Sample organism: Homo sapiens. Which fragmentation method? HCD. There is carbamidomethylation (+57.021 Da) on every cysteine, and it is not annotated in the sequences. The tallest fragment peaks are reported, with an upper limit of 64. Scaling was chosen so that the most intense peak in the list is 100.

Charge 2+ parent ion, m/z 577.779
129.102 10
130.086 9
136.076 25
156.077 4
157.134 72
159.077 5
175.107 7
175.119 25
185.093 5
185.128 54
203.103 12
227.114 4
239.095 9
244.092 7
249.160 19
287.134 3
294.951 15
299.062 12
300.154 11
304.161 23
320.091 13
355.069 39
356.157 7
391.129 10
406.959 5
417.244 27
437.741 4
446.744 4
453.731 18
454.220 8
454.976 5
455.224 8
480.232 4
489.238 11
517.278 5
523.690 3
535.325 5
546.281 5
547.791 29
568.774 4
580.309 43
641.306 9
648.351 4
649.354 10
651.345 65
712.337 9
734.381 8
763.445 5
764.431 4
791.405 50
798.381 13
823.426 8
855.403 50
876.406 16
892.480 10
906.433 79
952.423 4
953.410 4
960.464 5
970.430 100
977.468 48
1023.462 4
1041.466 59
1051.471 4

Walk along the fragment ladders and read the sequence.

For the precursor at m/z 577.779 in charge state 2+, the neutral mass is 1153.543 Da.

From the C-terminus, the y series, with water plus one proton (19.018) as its origin:
y1 175.119: +156.101 = R
y2 304.161: +129.042 = E
y3 417.244: +113.083 = L/I
y4 580.309: +163.065 = Y
y5 651.345: +71.036 = A
y6 798.381: +147.036 = M(+15.99)
y7 855.403: +57.022 = G
y8 970.430: +115.027 = D
y9 1041.466: +71.036 = A
Last y ion to MH+: 113.08 = L/I

From a start of one proton (1.007), the b ions read from the N-terminal end:
b2 185.128: +184.121 = a gap that could be A + L/I
b3 300.154: +115.026 = D

Record: peptide IADGM[Oxidation]AYIER, matched; mass 1153.544 Da, calculated. The mass differences alone cannot distinguish L from I.

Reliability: confident, 99%
Fragment assignments:
175.119  y1
304.161  y2
417.244  y3
580.309  y4
651.345  y5
798.381  y6
855.403  y7
970.430  y8
1041.466  y9
185.128  b2
300.154  b3
287.134  y2-17
734.381  y6-64
791.405  y7-64
906.433  y8-64
952.423  y8-18
953.410  y8-17
977.468  y9-64
1023.462  y9-18
157.134  a2
568.774  prec-18^2
244.092  ADG internal
320.091  DGM[Oxidation] internal
391.129  ADGM[Oxidation] internal
136.076  Y immonium